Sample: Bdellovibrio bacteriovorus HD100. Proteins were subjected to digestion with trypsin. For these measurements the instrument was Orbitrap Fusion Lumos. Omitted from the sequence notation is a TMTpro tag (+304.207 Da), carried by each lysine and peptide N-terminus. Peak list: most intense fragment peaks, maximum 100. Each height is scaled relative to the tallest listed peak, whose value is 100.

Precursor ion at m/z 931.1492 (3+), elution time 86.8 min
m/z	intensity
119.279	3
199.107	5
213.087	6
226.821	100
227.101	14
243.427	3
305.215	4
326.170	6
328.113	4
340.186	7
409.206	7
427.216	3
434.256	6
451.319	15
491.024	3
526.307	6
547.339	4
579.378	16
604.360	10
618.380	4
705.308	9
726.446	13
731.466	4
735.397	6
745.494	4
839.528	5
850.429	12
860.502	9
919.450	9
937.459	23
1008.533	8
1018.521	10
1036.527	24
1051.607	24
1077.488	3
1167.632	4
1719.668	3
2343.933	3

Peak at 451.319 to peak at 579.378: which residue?
Between the peaks lies a gap of 128.059, matching glutamine (Q), for which the residue mass is 128.059.

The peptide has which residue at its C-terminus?
Lysine, symbol K.

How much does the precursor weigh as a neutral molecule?
2790.426 Da [(m/z − 1.00728) × 3].

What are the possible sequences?
ELGMDSVPELSYDPDLFQK, 99%

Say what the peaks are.
1051.607 y6, 1036.527 b7, 937.459 b6, 579.378 y2, 451.319 y1, 227.101 internal PE, 726.446 y3, 850.429 b5, 604.360 b3, 1018.521 b7-H2O, 919.450 b6-H2O, 705.308 internal PELSYD, 1008.533 a7, 340.186 internal PEL, 434.256 b1, 213.087 internal DP, 735.397 b4, 326.170 internal VPE, 526.307 y6^2+, 839.528 y4, 199.107 internal PE-CO, 305.215 tag ion, 328.113 internal DPD, 547.339 b2, 427.216 internal PELS

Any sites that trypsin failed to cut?
Missed cleavages: none.

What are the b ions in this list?
b1, b2, b3, b4, b5, b6 and b7.

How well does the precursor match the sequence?
Theoretical m/z 931.1500; mass error -0.9 ppm.